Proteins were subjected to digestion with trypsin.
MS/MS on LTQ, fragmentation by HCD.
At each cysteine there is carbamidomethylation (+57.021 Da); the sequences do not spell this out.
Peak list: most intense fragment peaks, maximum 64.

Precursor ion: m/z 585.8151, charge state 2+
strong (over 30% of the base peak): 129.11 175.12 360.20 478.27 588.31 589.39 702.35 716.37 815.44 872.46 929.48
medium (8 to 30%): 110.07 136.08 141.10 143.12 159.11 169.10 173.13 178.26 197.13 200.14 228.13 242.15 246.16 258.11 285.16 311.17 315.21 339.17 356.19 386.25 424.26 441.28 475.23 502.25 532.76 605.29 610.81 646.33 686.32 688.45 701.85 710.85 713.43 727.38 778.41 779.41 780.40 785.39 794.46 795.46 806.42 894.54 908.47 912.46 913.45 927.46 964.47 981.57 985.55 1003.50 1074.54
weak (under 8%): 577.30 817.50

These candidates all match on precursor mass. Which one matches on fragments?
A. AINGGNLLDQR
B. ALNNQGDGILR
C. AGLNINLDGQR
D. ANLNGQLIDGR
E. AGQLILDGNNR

C, namely AGLNINLDGQR.

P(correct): 0.99
Peak annotations:
175.12: y1
242.15: b3
285.16: internal GLN
339.17: b4-NH3
356.19: b4
360.20: y3
475.23: y4
577.30: p-NH3++
588.31: y5
702.35: y6
815.44: y7
912.46: y8-NH3
929.48: y8